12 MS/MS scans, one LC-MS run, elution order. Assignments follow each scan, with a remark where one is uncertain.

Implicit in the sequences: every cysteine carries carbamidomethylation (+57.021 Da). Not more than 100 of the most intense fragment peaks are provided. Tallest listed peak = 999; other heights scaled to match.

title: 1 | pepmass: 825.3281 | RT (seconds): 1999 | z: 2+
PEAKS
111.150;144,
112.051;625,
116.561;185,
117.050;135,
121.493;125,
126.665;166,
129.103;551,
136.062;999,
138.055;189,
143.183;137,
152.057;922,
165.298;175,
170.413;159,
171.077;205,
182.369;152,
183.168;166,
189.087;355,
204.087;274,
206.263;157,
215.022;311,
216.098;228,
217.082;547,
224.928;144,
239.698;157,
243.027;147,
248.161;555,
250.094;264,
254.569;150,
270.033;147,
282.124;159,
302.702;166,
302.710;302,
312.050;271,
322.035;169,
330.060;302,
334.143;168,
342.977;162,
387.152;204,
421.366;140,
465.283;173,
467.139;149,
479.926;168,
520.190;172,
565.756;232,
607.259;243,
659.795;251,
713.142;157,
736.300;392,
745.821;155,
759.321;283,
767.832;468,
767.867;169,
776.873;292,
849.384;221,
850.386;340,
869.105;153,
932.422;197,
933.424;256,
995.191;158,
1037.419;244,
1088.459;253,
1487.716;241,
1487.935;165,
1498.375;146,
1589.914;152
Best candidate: SESTNTT[+79.9663]IEDEDTK
Estimated confidence: uncertain
Other possibilities: SESTNT[+79.9663]TIEDEDTK (outside chance); SEST[+79.9663]NTTIEDEDTK (outside chance); SES[+79.9663]TNTTIEDEDTK (outside chance)
Source protein: Calcium/calmodulin-dependent protein kinase type II subunit alpha (CAMK2A, Q9UQM7) | Residues: 331-344 | Taxon: Homo sapiens | Precursor neutral mass: 1648.642 Da
Peak annotations under the best match:
129.103	y1-H2O
189.087	a2
217.082	b2
248.161	y2
387.152	b4-H2O
607.259	y5
736.300	y6
849.384	y7
932.422	y8-H3PO4

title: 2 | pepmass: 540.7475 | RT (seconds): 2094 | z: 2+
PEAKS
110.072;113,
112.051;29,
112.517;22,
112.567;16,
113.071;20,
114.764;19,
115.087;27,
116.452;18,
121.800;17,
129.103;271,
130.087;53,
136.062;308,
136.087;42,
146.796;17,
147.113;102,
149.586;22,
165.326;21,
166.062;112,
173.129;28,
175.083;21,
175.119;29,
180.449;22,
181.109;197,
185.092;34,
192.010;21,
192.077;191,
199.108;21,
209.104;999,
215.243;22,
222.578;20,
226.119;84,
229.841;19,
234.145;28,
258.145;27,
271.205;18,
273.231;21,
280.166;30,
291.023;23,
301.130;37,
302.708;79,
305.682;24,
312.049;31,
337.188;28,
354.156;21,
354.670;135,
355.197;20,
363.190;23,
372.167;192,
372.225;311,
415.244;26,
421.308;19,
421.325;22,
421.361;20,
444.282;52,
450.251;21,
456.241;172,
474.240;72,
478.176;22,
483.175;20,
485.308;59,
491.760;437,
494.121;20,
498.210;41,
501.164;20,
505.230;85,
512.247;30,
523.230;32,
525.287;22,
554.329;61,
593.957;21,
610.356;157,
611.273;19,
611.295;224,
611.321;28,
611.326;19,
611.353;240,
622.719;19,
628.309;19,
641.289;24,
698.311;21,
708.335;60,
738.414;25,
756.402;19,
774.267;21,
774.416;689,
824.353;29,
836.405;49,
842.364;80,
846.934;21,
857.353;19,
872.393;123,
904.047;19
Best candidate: AHYGS[+79.9663]LPQK
Estimated confidence: secure
Other possibilities: none found
Intensity explained: 64% | Source protein: Myelin basic protein (MBP, P02686) | Residues: 201-209 | Taxon: Homo sapiens | Precursor neutral mass: 1079.480 Da
Peak annotations:
110.072	Imm-H
129.103	y1-H2O
130.087	y1-NH3
147.113	y1
181.109	a2
209.104	b2
226.119	int PQ
258.145	y2-NH3
301.130	int HY
354.156	b3-H2O
355.197	y3-NH3
372.167	b3
372.225	y3
456.241	y8-H3PO4^2+
485.308	y4
491.760	prec-H3PO4^2+
498.210	b5-H3PO4
505.230	y8^2+
554.329	y5-H3PO4
611.295	b6-H3PO4
611.353	y6-H3PO4
774.416	y7-H3PO4
836.405	b8-H3PO4
872.393	y7

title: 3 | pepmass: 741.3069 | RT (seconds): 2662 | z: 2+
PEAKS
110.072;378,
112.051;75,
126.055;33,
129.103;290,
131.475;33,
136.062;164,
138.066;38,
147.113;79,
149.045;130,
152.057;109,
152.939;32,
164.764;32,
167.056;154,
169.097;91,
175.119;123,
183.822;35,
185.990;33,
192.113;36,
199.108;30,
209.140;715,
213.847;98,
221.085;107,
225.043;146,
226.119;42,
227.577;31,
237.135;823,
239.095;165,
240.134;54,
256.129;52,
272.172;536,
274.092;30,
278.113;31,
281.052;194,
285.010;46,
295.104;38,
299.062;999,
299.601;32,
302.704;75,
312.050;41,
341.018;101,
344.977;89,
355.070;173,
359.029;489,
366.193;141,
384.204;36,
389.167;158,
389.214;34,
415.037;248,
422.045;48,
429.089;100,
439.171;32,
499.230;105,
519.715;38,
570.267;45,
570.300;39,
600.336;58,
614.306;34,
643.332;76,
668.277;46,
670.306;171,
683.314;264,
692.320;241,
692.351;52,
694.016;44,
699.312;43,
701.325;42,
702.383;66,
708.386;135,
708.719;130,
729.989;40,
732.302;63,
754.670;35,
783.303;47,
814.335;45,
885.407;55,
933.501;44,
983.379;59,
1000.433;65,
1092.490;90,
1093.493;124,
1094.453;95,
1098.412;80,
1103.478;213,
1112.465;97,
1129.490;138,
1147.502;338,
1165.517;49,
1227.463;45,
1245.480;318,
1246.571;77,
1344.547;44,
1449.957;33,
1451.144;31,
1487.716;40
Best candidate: HVFDAEDGATS[+79.9663]PR
Estimated confidence: secure
Other possibilities: none found
Intensity explained: 40% | Source protein: Copine-6 (CPNE6, O95741) | Residues: 90-102 | Taxon: Homo sapiens | Precursor neutral mass: 1480.599 Da
Peak annotations:
110.072	Imm-H
175.119	y1
209.140	a2
237.135	b2
272.172	y2
366.193	b3-H2O
384.204	b3
439.171	y3
499.230	b4
570.267	b5
570.300	y6-H3PO4
668.277	y6
692.320	prec-H3PO4^2+
699.312	b6
732.302	prec-H2O^2+
783.303	y7
814.335	b7
885.407	y9-H3PO4
983.379	y9
1000.433	y10-H3PO4
1098.412	y10
1112.465	b11-H3PO4
1147.502	y11-H3PO4
1227.463	y11-H2O
1245.480	y11
1246.571	y12-H3PO4
1344.547	y12

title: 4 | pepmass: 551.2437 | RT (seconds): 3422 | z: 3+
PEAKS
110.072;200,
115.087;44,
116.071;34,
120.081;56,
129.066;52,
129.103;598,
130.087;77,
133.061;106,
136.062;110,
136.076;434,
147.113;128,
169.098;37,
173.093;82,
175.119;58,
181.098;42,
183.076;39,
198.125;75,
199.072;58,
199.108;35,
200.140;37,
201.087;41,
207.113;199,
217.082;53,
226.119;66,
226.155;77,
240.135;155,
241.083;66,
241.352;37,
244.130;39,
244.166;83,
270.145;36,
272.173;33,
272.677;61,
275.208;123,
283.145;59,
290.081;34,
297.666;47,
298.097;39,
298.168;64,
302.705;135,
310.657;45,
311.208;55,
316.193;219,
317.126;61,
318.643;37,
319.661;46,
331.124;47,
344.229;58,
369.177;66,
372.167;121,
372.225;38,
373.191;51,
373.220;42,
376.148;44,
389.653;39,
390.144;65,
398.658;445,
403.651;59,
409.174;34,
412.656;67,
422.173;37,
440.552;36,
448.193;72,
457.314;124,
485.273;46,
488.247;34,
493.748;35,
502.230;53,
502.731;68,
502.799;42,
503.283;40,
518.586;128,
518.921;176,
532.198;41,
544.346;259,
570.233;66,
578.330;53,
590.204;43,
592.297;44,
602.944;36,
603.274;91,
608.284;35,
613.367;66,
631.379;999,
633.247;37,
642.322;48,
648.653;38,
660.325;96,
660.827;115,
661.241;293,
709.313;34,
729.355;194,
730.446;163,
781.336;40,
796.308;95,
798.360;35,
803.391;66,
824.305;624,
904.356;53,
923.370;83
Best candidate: SFHCEYVSSLS[+79.9663]KK
Estimated confidence: probable
Other possibilities: none found
Intensity explained: 61% | Source protein: V-type proton ATPase subunit S1 (ATP6AP1, Q15904) | Residues: 368-380 | Taxon: Homo sapiens | Precursor neutral mass: 1650.709 Da
Peak annotations:
110.072	Imm-H
120.081	Imm-F
129.103	y1-H2O
130.087	y1-NH3
136.076	Imm-Y
147.113	y1
207.113	a2
272.677	y5-H3PO4^2+
275.208	y2
290.081	int CE
298.097	int HC
316.193	y6-H3PO4^2+
331.124	b5^2+
344.229	y3-H3PO4
372.167	b3
403.651	b6-H2O^2+
412.656	b6^2+
457.314	y4-H3PO4
518.586	prec-H3PO4^3+
518.921	prec-H3PO4^3+ M+1
532.198	b4
544.346	y5-H3PO4
590.204	int HCEY
631.379	y6-H3PO4
633.247	a5
642.322	y5
660.325	y11-H3PO4^2+
660.827	y11-H3PO4^2+ M+1
661.241	b5
709.313	y11^2+
729.355	y6
730.446	y7-H3PO4
796.308	a6
824.305	b6
923.370	b7

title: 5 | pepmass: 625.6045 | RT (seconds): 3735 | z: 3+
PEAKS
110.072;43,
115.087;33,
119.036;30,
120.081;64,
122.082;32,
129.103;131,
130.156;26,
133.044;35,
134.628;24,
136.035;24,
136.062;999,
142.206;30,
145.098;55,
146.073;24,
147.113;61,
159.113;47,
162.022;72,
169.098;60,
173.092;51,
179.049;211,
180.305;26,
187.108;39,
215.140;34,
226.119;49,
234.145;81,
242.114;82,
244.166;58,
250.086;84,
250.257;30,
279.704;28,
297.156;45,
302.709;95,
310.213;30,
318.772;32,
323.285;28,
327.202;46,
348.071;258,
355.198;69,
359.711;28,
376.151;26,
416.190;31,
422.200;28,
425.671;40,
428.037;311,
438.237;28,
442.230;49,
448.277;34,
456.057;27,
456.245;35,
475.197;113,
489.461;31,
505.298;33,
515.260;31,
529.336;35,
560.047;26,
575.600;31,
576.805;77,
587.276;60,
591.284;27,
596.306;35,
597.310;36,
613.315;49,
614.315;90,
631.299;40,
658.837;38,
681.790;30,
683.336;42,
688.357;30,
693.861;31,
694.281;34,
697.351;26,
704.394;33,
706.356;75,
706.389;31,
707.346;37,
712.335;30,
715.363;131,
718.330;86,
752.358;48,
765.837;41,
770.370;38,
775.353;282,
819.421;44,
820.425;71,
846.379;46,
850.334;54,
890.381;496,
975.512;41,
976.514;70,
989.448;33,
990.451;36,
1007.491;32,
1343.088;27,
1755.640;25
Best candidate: TAS[+79.9663]LTSASSVDGSRPQAC
Estimated confidence: uncertain
Other possibilities: TASLT[+79.9663]SASSVDGSRPQAC (outside chance); TASLTS[+79.9663]ASSVDGSRPQAC (outside chance)
Source protein: Protein NDRG4 (NDRG4, Q9ULP0) | Residues: 315-332 | Taxon: Homo sapiens | Precursor neutral mass: 1873.792 Da
Peak annotations under the best match:
133.044	Imm-C(cam)
145.098	a2
173.092	b2
179.049	y1
242.114	b3-H3PO4
250.086	y2
297.156	int PQA
355.198	b4-H3PO4
416.190	int DGSR
456.245	b5-H3PO4
475.197	y4
614.315	b7-H3PO4
631.299	y5
694.281	b7-H2O
718.330	y6
775.353	y7
890.381	y8
989.448	y9
990.451	y9 M+1

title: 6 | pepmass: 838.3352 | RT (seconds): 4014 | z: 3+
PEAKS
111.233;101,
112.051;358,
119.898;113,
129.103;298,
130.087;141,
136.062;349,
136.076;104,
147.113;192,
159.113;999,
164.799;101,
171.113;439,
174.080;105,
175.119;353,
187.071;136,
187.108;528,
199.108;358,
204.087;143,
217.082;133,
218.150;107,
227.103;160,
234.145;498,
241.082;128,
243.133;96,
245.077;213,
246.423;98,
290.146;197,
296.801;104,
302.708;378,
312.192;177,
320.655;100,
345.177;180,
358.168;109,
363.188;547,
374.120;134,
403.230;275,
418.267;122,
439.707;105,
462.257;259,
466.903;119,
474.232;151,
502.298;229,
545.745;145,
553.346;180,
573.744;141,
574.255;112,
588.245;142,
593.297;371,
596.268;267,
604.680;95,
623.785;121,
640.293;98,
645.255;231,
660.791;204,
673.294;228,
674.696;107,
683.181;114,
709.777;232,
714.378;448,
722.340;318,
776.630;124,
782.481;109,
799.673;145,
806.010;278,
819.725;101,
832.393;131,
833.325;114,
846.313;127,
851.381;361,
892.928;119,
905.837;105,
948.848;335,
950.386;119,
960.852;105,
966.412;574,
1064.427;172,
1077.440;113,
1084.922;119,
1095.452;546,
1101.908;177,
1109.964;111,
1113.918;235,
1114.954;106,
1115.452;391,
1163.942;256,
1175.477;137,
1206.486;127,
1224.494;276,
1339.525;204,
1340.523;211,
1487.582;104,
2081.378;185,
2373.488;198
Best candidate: TPLATHQS[+79.9663]EEDEEDEEMVESK
Estimated confidence: favoured
Other possibilities: TPLAT[+79.9663]HQSEEDEEDEEMVESK (outside chance)
Source protein: Cytoplasmic dynein 1 intermediate chain 1 (DYNC1I1, O14576) | Residues: 172-192 | Taxon: Homo sapiens | Precursor neutral mass: 2511.984 Da
Peak annotations under the best match:
129.103	y1-H2O
130.087	y1-NH3
147.113	y1
171.113	a2
199.108	b2
234.145	y2
312.192	b3
345.177	y3-H2O
363.188	y3
374.120	int EED
462.257	y4
474.232	b9-H3PO4^2+
593.297	y5
596.268	b11-H3PO4^2+
645.255	b11^2+
660.791	b12-H3PO4^2+
709.777	b12^2+
722.340	y6
851.381	y7
960.852	b16^2+
966.412	y8
1077.440	y9-H2O
1095.452	y9
1206.486	y20^2+
1224.494	y10
1339.525	y11
1340.523	y11 M+1

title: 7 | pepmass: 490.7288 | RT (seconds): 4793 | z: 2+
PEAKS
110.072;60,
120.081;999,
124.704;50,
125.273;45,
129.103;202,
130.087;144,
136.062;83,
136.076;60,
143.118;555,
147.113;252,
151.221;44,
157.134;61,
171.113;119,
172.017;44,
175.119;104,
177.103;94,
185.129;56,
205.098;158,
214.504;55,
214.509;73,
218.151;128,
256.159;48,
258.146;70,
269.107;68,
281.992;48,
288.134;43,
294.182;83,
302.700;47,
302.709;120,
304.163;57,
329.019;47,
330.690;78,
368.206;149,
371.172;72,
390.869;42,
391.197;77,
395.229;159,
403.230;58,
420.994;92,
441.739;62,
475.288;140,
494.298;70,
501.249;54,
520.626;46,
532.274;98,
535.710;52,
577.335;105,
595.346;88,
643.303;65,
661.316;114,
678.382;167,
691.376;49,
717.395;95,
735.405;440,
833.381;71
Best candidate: FGT[+79.9663]TVTFK
Estimated confidence: probable
Other possibilities: FGTT[+79.9663]VTFK (outside chance)
Intensity explained: 51% | Source protein: V-type proton ATPase subunit S1 (ATP6AP1, Q15904) | Residues: 317-324 | Taxon: Homo sapiens | Precursor neutral mass: 979.443 Da
Peak annotations under the best match:
120.081	Imm-F
129.103	y1-H2O
130.087	y1-NH3
147.113	y1
177.103	a2
205.098	b2
288.134	b3-H3PO4
294.182	y2
368.206	y7-H3PO4^2+
395.229	y3
441.739	prec-H3PO4^2+
494.298	y4
577.335	y5-H2O
595.346	y5
678.382	y6-H3PO4
735.405	y7-H3PO4
833.381	y7

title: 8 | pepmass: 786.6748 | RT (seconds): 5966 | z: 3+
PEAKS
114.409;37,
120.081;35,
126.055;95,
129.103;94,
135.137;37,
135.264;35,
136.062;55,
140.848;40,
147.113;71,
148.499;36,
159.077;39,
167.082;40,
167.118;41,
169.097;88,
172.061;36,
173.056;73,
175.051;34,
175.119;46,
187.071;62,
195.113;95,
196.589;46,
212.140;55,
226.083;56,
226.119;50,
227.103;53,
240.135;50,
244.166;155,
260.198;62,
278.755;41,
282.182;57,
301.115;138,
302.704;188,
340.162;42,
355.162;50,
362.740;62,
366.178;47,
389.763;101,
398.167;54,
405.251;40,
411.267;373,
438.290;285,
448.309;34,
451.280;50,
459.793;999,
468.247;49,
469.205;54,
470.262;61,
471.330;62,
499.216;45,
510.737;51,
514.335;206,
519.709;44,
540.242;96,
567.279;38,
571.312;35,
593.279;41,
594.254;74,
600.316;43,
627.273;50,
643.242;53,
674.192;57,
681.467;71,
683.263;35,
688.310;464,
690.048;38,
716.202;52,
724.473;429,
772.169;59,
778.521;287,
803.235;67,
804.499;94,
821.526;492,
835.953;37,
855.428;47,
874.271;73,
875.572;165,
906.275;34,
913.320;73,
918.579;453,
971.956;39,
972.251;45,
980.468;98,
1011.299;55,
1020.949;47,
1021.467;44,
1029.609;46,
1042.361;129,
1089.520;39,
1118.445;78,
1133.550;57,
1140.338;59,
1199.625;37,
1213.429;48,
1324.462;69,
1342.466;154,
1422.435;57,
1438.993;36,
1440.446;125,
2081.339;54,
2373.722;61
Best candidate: GDQPAASGDS[+79.9663]DDDEPPPLPRLK selected as M+1
Estimated confidence: uncertain
Other possibilities: GDQPAAS[+79.9663]GDSDDDEPPPLPRLK selected as M+1 (outside chance)
Precursor neutral mass: 2357.003 Da (M+1 peak)
Peak annotations under the best match:
129.103	y1-H2O
147.113	y1
173.056	b2
260.198	y2
301.115	b3
398.167	b4
469.205	b5
540.242	b6
627.273	b7
1029.609	y9-NH3
1213.429	b13-H3PO4
1342.466	b14-H3PO4
1422.435	b14-H2O
1440.446	b14

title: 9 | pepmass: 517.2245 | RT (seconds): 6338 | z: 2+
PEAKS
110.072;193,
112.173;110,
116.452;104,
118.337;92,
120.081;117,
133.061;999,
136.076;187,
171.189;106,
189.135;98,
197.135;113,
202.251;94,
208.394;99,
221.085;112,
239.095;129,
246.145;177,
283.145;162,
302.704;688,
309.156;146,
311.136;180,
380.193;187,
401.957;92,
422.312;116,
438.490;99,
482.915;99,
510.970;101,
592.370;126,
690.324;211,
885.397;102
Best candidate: YFPT[+79.9663]QALN
Estimated confidence: uncertain
Other possibilities: none found
Precursor neutral mass: 1032.434 Da
Peak annotations:
120.081	Imm-F
133.061	y1
136.076	Imm-Y
246.145	y2
283.145	a2
311.136	b2
380.193	a3
690.324	b6-H3PO4

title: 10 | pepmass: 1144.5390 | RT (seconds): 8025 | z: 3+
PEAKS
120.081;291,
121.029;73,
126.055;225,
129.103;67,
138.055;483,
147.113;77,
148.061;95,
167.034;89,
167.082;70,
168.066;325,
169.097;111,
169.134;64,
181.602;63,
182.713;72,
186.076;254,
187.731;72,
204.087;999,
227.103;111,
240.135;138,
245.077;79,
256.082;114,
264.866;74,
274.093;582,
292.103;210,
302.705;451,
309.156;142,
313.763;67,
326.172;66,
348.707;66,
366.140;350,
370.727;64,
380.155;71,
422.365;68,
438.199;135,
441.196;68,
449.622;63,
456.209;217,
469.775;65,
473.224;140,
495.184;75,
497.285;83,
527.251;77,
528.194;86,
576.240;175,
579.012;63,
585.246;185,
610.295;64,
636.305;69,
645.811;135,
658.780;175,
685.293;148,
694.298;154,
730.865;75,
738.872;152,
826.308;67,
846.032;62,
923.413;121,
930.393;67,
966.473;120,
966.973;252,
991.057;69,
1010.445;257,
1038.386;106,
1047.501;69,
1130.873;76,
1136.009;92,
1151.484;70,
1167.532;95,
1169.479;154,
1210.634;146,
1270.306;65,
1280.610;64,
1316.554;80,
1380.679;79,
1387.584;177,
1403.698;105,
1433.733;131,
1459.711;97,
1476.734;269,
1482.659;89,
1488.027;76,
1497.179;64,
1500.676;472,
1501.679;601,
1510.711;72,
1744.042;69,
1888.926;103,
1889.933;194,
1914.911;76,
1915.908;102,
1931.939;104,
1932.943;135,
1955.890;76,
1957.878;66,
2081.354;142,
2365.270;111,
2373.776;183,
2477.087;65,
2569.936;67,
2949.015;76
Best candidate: RGSSGSVDET[+79.9663]LFALPAASEPVIRSSAEN[+0.9840]M[+15.9949]DLK
Estimated confidence: probable
Other possibilities: none found
Intensity explained: 36% | Source protein: Reticulon-4 (RTN4, Q9NQC3) | Residues: 179-210 | Taxon: Homo sapiens | Precursor neutral mass: 3430.595 Da
Peak annotations:
120.081	Imm-F
129.103	y1-H2O
147.113	y1
240.135	int PAA
326.172	int EPV
438.199	b9^2+
456.209	int PAASE
576.240	b11-H2O^2+
585.246	b11^2+
658.780	b12^2+
685.293	b13-H2O^2+
694.298	b13^2+
738.872	y13^2+
966.473	y18^2+
966.973	y18^2+ M+1
1038.386	b10-H2O
1151.484	b11-H2O
1167.532	y10
1169.479	b11
1280.610	y11
1316.554	b12
1387.584	b13
1459.711	y13-NH3
1476.734	y13
1482.659	b14-H2O
1500.676	b14
1501.679	b14 M+1
1914.911	y18-NH3
1915.908	y18-NH3 M+1
1931.939	y18
1932.943	y18 M+1
1955.890	b19

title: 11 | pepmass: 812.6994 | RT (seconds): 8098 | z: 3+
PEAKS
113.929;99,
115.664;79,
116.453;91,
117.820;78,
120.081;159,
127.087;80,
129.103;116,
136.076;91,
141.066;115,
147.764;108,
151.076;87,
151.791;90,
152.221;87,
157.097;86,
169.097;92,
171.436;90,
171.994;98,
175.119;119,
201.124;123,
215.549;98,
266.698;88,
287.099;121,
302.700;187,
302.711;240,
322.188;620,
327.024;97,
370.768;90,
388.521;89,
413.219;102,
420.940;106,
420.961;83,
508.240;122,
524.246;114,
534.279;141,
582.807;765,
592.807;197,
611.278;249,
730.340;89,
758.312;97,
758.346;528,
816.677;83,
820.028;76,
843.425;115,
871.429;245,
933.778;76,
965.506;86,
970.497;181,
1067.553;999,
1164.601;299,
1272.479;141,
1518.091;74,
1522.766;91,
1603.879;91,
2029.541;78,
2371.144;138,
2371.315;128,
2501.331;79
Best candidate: VTES[+79.9663]PSFSAGDNPPVLFSSDFR
Estimated confidence: favoured
Other possibilities: VTESPS[+79.9663]FSAGDNPPVLFSSDFR (outside chance); VTESPSFS[+79.9663]AGDNPPVLFSSDFR (outside chance)
Source protein: Myelin-associated glycoprotein (MAG, P20916) | Residues: 542-563 | Taxon: Homo sapiens | Precursor neutral mass: 2435.076 Da
Peak annotations under the best match:
120.081	Imm-F
175.119	y1
201.124	b2
287.099	int GDN
322.188	y2
524.246	y4
534.279	y9^2+
582.807	y10^2+
611.278	y5
730.340	b7-H3PO4
758.346	y6
871.429	y7
970.497	y8
1067.553	y9
1164.601	y10
1272.479	b12

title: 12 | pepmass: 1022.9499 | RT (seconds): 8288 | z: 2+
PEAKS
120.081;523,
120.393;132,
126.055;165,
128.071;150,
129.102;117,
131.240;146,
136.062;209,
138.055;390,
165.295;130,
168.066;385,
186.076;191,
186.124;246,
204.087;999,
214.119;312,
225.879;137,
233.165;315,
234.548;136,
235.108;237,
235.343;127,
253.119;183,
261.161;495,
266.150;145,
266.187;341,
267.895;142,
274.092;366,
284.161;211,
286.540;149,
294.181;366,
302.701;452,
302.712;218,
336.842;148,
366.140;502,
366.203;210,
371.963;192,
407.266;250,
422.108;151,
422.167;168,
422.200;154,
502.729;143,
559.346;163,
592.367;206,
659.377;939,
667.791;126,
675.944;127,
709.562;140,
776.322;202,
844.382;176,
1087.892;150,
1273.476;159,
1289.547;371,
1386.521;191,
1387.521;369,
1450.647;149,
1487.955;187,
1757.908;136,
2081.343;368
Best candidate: NVTES[+79.9663]PSFSAGDNPPVLFS
Estimated confidence: uncertain
Other possibilities: NVTESPS[+79.9663]FSAGDNPPVLFS (outside chance); NVTESPSFS[+79.9663]AGDNPPVLFS (outside chance)
Source protein: Myelin-associated glycoprotein (MAG, P20916) | Residues: 541-559 | Taxon: Homo sapiens | Precursor neutral mass: 2043.885 Da
Peak annotations under the best match:
120.081	Imm-F
186.124	a2
214.119	b2
235.108	y2-H2O
253.119	y2
294.181	int PPV
366.203	y3
407.266	int PPVL
659.377	y6
844.382	b8-H3PO4
1386.521	b13

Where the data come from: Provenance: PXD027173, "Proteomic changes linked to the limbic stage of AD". The sample was sourced from Homo sapiens. Cryostat sections lysed in SDS/DTT, alkylated, ethanol precipitated; lysines chemically acetylated with NAS-d3 for global/acetylome, or Fe(III)-IMAC phosphopeptide enrichment; tryptic digestion; nanoLC C18 on Q Exactive HF-X, top20 or top15 DDA. Conditions of this sample: material: brain tissue, hippocampal formation; clinical group: Alzheimer's disease (Braak stage III-IV); extract: Fe(III)-IMAC phosphopeptide enrichment. The enzyme used for digestion was trypsin. The technique used to fragment the peptides was HCD.